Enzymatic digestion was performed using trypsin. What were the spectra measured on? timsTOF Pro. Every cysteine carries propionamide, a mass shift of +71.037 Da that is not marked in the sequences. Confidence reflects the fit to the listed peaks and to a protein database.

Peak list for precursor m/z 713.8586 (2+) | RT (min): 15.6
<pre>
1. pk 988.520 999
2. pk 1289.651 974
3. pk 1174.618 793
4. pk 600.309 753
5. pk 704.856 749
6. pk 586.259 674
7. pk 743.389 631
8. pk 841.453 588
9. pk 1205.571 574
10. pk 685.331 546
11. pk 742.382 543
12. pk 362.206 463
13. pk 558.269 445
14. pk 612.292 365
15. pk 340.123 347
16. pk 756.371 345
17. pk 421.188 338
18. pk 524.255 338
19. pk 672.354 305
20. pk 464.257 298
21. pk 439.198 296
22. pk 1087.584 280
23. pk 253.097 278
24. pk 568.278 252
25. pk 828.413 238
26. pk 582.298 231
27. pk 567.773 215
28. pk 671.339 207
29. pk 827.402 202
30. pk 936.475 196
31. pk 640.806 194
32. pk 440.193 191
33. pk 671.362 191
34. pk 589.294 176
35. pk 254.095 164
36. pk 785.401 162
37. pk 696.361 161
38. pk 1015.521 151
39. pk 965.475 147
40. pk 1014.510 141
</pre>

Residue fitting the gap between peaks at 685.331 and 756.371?
The distance between the peaks is 71.040, which fits the residue mass of alanine (A), 71.037.

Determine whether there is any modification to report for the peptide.
No, nothing to report.

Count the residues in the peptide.
Number of residues: 14.

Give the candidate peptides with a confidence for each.
HDSVFVAAHTSAGK
Probability correct: 99%

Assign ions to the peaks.
253.097: b2
340.123: b3
362.206: y4
421.188: b4-H2O
439.198: b4
524.255: b10-H2O++
558.269: a5
567.773: b11-H2O++
568.278: b11-H2O++ M+1
582.298: y6-H2O
586.259: b5
600.309: y6
612.292: b12++
640.806: b13++
671.339: y7
685.331: b6
704.856: p-H2O++
742.382: y8
756.371: b7
827.402: b8
841.453: y9
988.520: y10
1087.584: y11
1174.618: y12
1205.571: b12-H2O
1289.651: y13

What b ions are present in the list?
b2, b3, b4, b5, b6, b7, b8, b12 and b13.